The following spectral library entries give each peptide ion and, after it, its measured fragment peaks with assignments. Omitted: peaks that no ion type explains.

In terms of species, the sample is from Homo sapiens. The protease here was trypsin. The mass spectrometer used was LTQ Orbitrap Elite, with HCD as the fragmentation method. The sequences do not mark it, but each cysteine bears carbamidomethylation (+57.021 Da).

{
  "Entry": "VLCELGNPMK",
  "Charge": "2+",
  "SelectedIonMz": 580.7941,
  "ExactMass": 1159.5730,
  "m_z": [129.1018, 130.0860, 133.0428, 147.1124, 185.1647, 213.1596, 278.1526, 375.2051, 546.2700, 659.3533, 788.3927, 948.4259],
  "ab": [21.19, 14.69, 35.85, 34.22, 100.00, 25.27, 28.02, 62.68, 41.36, 50.74, 39.05, 96.35],
  "ann": ["y1-18", "y1-17", "imm. C(cam)", "y1", "a2", "b2", "y2", "y3", "y5", "y6", "y7", "y8"]
}
Match confidence: 0.99

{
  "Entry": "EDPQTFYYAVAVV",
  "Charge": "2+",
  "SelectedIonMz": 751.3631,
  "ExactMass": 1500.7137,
  "m_z": [120.0805, 136.0754, 143.1176, 171.1125, 217.1544, 226.1186, 227.0666, 235.1066, 242.1485, 245.0759, 309.1548, 327.1683, 334.1750, 398.1695, 405.2128, 553.2217, 571.2399, 637.2954, 700.2944, 718.3052, 800.3585, 863.3514, 881.3634, 1026.4224, 1027.4067, 1044.4259, 1097.4512, 1115.4697],
  "ab": [16.08, 100.00, 69.29, 69.24, 65.58, 47.68, 19.10, 12.02, 12.95, 10.25, 39.99, 29.32, 11.76, 14.61, 12.90, 19.17, 15.71, 23.80, 38.38, 28.71, 33.86, 32.96, 67.38, 15.76, 10.21, 41.58, 18.68, 74.90],
  "ann": ["imm. F", "imm. Y", "AV-28 internal", "AV internal", "y2", "PQ internal", "b2-18", "YA internal", "AVA internal", "b2", "PQT-18 internal", "PQT internal", "YAV internal", "YYA internal", "YAVA internal", "b5-18", "b5", "PQTFY internal", "b6-18", "b6", "PQTFYY internal", "b7-18", "b7", "b8-18", "b8-17", "b8", "b9-18", "b9"]
}
Match confidence: 0.99

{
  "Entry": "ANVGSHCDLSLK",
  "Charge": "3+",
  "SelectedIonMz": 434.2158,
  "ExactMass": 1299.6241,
  "m_z": [129.1021, 130.0862, 147.1127, 169.0605, 186.0872, 436.7150, 460.3155, 480.2321, 508.7431, 606.7855, 735.3754],
  "ab": [85.16, 44.39, 100.00, 31.61, 53.06, 32.36, 17.15, 18.89, 46.43, 24.08, 28.75],
  "ann": ["y1-18", "y1-17", "y1", "b2-17", "b2", "y7^2+", "y4", "y8^2+", "y9^2+", "y11-17^2+", "y6"]
}
Match confidence: 0.98